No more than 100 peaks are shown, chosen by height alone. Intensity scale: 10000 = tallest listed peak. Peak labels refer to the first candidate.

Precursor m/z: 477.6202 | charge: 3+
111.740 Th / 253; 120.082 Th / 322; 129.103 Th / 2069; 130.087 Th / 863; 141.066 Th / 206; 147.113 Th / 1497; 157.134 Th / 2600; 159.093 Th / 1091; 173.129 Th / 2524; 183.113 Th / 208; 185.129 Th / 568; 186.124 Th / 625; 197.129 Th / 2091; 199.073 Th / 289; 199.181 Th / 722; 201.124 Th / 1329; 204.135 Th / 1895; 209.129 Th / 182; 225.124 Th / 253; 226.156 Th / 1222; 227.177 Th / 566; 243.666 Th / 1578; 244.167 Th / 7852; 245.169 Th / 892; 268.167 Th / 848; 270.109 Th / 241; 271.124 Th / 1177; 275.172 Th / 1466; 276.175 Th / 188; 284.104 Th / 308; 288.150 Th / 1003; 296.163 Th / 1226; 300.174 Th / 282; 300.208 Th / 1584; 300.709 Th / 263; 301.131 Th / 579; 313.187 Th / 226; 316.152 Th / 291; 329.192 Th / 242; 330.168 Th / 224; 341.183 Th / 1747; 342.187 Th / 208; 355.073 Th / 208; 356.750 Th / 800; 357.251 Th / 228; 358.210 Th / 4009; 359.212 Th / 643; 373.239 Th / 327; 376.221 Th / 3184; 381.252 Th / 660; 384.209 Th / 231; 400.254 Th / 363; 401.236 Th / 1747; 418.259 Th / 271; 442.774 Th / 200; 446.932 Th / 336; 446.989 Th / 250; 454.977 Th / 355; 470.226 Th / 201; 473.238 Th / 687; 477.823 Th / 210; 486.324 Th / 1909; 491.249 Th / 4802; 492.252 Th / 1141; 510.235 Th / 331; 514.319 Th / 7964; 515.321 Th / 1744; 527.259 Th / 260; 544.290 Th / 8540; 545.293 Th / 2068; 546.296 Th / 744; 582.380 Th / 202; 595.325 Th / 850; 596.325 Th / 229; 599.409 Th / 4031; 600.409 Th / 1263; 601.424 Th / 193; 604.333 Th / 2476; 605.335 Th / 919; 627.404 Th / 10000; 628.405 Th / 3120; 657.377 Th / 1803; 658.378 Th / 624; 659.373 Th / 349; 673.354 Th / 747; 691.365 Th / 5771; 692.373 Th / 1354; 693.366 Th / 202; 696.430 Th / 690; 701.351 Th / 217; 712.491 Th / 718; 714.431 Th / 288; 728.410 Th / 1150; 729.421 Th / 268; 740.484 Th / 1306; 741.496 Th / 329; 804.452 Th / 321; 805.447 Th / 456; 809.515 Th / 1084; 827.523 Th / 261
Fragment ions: {"147.113": "y_1 +K", "204.135": "y_2 +G", "275.172": "y_3 +A", "376.221": "y_4 +T", "491.249": "y_5 +D", "604.333": "y_6 +L", "691.365": "y_7 +S", "804.452": "y_8 +L", "288.150": "b_2 +MR", "401.236": "b_3 +I", "201.124": "b_3(2+)", "514.319": "b_4 +L", "627.404": "b_5 +I", "740.484": "b_6 +L", "827.523": "b_7 +S", "129.103": "y_1-H2O", "130.087": "y_1-NH3", "186.124": "y_2-H2O", "358.210": "y_4-H2O", "473.238": "y_5-H2O", "673.354": "y_7-H2O", "271.124": "b_2-NH3", "384.209": "b_3-NH3", "809.515": "b_7-H2O", "373.239": "a_3", "486.324": "a_4", "599.409": "a_5", "712.491": "a_6", "199.181": "int. IL-CO", "227.177": "int. IL", "316.152": "int. SLD", "330.168": "int. LDT", "276.175": "y_3 13C", "359.212": "y_4-H2O 13C", "492.252": "y_5 13C", "515.321": "b_4 13C", "600.409": "a_5 13C", "605.335": "y_6 13C", "628.405": "b_5 13C", "692.373": "y_7 13C"}
Matches:
* MRILILSLDTAGK: 0.99
Chemical formula: C63H115N17O18S | Precursor error: +4.3 ppm | Share of listed intensity explained: 58% | Taxon: Homo sapiens | Measured neutral mass: 1429.839 Da | Residues the ladder does not order: M1-R2

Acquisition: The sample was taken from Homo sapiens. Digestion of the proteins employed trypsin. Tandem mass spectra were obtained by HCD.